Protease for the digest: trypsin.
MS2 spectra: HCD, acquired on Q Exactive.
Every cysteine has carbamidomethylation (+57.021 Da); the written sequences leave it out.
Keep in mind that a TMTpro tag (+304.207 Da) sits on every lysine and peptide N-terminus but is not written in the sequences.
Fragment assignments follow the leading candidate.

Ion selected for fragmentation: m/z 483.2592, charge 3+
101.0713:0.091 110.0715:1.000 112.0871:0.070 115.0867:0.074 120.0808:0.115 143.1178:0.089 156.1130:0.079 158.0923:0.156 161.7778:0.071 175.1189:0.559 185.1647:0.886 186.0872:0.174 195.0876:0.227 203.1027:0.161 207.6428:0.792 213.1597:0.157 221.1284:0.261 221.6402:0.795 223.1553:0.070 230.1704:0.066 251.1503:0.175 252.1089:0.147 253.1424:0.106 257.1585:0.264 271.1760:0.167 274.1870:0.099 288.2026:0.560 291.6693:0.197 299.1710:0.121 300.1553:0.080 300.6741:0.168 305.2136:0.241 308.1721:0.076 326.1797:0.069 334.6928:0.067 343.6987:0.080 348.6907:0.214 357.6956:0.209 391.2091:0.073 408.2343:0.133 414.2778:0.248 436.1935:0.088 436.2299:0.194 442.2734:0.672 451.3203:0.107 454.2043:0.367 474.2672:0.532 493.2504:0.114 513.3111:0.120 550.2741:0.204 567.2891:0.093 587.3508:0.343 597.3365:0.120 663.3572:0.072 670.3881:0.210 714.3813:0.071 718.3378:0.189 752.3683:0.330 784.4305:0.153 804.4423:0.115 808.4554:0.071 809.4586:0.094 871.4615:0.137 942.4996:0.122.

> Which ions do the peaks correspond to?
175.12 y1 +R, 288.20 y2 +L, 474.27 y4 +GE, 587.35 y5 +L, 442.27 b1 +H, 221.64 b1^2+, 513.31 b2 +A, 257.16 b2^2+, 300.67 b3^2+ +S, 714.38 b4 +N, 357.70 b4^2+, 158.09 y1-17, 271.18 y2-17, 670.39 y6-64, 784.43 y7-64, 871.46 y8-64, 942.50 y9-64, 291.67 b3-18^2+, 348.69 b4-18^2+, 414.28 a1, 300.16 int(LGE), 110.07 H immonium, 112.09 R-17 immonium, 305.21 whole tag

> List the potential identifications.
HASNM(+15.99)LGELR, very high

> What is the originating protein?
Vacuolar protein sorting-associated protein 35 (VPS35, Q96QK1), residues 45 to 54.

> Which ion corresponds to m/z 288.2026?
The peak at m/z 288.2026 is the ion y2, which here means the last 2 residues (LR), charge 1+.

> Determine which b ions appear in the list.
b1, b2, b3 and b4.